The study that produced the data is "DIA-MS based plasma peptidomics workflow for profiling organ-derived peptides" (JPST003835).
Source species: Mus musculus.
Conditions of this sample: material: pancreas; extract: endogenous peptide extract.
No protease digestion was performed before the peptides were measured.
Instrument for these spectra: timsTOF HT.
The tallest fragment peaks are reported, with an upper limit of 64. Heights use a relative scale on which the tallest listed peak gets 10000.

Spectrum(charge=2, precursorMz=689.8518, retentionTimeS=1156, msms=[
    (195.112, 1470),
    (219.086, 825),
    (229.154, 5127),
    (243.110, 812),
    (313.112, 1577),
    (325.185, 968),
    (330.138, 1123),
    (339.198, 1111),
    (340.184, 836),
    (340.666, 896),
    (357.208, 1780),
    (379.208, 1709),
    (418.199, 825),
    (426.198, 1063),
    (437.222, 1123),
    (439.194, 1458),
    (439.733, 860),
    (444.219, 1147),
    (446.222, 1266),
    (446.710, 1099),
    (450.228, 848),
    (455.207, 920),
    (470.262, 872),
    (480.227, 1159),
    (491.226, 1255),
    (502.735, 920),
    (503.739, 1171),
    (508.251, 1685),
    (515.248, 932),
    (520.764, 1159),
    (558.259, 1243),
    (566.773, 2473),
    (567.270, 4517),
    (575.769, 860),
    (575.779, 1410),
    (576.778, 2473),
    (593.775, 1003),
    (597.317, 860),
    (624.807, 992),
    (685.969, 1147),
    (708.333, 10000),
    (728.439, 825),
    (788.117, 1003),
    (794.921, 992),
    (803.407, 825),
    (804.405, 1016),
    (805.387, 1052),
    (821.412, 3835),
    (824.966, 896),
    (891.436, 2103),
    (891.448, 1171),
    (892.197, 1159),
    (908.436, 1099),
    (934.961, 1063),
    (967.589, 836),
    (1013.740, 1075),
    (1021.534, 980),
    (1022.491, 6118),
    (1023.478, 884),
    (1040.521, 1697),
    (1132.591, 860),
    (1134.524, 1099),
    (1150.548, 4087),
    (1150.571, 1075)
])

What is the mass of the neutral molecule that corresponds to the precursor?
Applying (m/z − 1.00728) × 2 yields 1377.689 Da.

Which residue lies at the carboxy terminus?
Leucine or isoleucine, written L/I.

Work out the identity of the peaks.
229.154 [y2 +PL], 357.208 [y3 +Q], 379.208 [b3 +QIH], 508.251 [b4 +E], 708.333 [b6 +AE], 821.412 [b7 +I], 908.436 [b8 +S], 1022.491 [b9 +N], 1150.548 [b10 +Q], 575.779 [b10^2], 340.184 [y3-17], 491.226 [b4-17], 803.407 [b7-18], 502.735 [b9-18^2], 566.773 [b10-18^2], 567.270 [b10-17^2], 243.110 [int(NQ)], 330.138 [int(SNQ)]

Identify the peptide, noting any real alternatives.
  QIHEAEISNQPL (99%)